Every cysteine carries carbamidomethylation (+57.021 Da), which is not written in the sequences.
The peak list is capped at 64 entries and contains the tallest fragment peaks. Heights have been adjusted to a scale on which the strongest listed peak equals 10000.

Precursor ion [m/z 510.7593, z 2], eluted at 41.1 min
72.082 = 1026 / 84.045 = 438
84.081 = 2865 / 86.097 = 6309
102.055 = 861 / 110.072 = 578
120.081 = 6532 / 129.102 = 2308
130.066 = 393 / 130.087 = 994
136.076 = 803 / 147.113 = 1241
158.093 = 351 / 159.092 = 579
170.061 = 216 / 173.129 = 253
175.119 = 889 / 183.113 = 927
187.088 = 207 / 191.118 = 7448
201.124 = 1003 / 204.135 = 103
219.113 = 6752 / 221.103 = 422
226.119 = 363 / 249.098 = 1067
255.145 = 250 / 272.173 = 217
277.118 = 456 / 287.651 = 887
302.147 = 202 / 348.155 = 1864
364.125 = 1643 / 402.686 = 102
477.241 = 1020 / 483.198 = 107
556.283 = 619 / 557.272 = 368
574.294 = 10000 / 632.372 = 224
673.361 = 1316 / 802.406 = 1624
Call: AFEVPSASGR (0.99)
Mods: none
Chemical formula: C44H69N13O15
Calculated monoisotopic mass: 1019.5036 Da
Explained intensity: 65%
Bonds covered: 5 of 9
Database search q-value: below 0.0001
Neutral mass: 1019.504 Da
Order not shown by the fragments: A1-F2, S6-G9
Fragment ions: y1 (175.12); y5 (477.24); y6 (574.29); y6++ (287.65); y7 (673.36); y8 (802.41); b2 (219.11); b3 (348.16); y1-NH3 (158.09); y3-NH3 (302.15); y6-H2O (556.28); y6-NH3 (557.27); a2 (191.12); internal FE (277.12); imm. V (72.08); imm. E-H2O (84.05); imm. E (102.06); imm. F (120.08)

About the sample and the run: Sample from Arabidopsis thaliana. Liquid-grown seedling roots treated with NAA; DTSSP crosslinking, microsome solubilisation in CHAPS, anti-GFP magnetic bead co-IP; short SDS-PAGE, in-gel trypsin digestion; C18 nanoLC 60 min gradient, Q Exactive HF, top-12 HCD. Sample details: strain: Col-0; material: roots; treatment: naphthyl acetic acid; dose: 5 µM; time: 3 days after treatment (17 days growth); medium: 0.3x Murashige and Skoog, 1% sucrose, liquid; extract: anti-GFP co-immunoprecipitation of crosslinked microsomes. Enzymatic digestion was performed using trypsin.